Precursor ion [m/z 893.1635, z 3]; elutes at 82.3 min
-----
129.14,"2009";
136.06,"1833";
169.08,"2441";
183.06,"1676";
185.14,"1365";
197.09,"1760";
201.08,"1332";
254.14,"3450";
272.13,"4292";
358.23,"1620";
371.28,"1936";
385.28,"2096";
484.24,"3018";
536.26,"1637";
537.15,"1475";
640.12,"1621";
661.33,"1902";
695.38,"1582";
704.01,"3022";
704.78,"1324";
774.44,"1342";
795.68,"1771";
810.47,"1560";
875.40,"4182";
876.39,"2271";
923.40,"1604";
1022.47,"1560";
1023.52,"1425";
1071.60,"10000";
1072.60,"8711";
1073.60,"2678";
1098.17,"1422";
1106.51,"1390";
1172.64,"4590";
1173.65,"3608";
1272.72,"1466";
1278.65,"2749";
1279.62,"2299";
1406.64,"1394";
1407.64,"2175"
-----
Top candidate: LSALVIAEHDTQQVTPVTLSAITAAK - very likely
Mods: none; Calculated monoisotopic mass: 2676.4698 Da; Intensity explained: 59%; Backbone bonds with an ion: 11 of 25; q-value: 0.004; Observed mass: 2676.469 Da; Peptide ends: one end was not made by the enzyme
Peak labels: y11 = 1071.60 | y12 = 1172.64 | b3 = 272.13 | y9 = 875.40 | y12 M+1 = 1173.65 | b3-H2O = 254.14 | b13++ = 704.01 | b5 = 484.24 | b12 = 1278.65 | b12 M+1 = 1279.62 | y9 M+1 = 876.39 | b4 = 385.28 | y1-H2O = 129.14 | y7 = 661.33 | b2-H2O = 183.06 | y11++ = 536.26 | b12++ = 640.12 | b13 = 1406.64 | y8 = 774.44 | b2 = 201.08

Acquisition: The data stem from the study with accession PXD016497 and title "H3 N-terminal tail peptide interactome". Organism(s): Xenopus laevis. Protease for the digest: trypsin. Run on Orbitrap Fusion, fragmented with HCD. Fragment tolerance: 0.5 m/z.